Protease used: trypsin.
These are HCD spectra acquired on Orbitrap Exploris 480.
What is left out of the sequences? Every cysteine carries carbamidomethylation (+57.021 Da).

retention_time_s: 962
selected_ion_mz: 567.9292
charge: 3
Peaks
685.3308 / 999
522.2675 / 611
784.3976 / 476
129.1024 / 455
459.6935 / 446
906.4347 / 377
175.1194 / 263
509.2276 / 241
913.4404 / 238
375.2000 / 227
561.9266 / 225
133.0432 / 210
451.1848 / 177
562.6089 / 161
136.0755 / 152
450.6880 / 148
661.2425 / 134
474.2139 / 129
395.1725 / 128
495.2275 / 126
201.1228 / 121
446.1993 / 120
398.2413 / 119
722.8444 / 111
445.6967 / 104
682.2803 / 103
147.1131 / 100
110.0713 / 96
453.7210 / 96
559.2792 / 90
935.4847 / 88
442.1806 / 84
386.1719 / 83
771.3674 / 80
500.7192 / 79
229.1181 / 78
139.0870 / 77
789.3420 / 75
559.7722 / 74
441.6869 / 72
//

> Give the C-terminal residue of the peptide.
Arginine, written R.

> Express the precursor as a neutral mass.
The m/z less the proton mass (1.00728), all multiplied by 3, is 1700.766 Da.

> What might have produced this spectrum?
#1 CPKCDKEVYFAER, 99%

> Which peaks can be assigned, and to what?
685.3308 y(5), 522.2675 y(4), 784.3976 y(6), 459.6935 b(7)++, 175.1194 y(1), 509.2276 b(8)++, 913.4404 y(7), 375.2000 y(3), 561.9266 prec-H2O+++, 133.0432 a(1), 451.1848 b(7)-NH3++, 136.0755 immonium Y, 450.6880 b(7)-H2O++, 661.2425 b(5), 395.1725 b(6)++, 201.1228 int. EV-CO, 722.8444 y(11)++, 386.1719 b(6)-H2O++, 771.3674 y(12)++, 500.7192 b(8)-NH3++, 229.1181 int. EV, 789.3420 b(6)

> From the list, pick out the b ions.
b5, b6, b7 and b8.

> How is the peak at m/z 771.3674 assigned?
That's y(12)++ at m/z 771.3674, in other words the last 12 residues (PKCDKEVYFAER), charge 2+.